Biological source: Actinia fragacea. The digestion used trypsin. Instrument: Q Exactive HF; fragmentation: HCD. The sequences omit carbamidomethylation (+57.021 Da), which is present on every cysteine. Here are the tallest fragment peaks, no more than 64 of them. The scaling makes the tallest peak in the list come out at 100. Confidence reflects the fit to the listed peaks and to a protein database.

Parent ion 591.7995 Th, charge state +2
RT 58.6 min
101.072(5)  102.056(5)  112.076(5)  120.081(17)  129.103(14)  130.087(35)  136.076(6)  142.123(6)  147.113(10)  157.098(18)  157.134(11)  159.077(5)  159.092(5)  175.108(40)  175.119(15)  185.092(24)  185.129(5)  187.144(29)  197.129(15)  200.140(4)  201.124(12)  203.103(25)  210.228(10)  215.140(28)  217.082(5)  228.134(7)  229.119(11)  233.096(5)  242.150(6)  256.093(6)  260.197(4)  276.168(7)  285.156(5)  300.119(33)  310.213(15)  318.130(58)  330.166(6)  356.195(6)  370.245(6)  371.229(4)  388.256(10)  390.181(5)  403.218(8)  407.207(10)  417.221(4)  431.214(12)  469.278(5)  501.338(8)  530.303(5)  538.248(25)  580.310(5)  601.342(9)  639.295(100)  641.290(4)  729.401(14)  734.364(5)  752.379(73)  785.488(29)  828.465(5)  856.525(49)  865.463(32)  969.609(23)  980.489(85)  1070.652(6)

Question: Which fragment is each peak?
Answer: y(5) at 639.295; y(8) at 980.489; y(6) at 752.379; b(3) at 318.130; a(2) at 175.108; b(3)-H2O at 300.119; y(7) at 865.463; LT-CO internal at 187.144; LT internal at 215.140; y(4) at 538.248; b(2) at 203.103; b(2)-H2O at 185.092; y(1) at 175.119; LT-H2O internal at 197.129; DL-CO internal at 201.124; b(4) at 431.214; DL internal at 229.119; y(3) at 407.207; a(4) at 403.218; y(2) at 276.168; TDL internal at 330.166; y(6)-H2O at 734.364; y(3)-NH3 at 390.181; TM internal at 233.096; TD internal at 217.082

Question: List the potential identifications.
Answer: TTDLLTMMTR
Estimated probability: 99%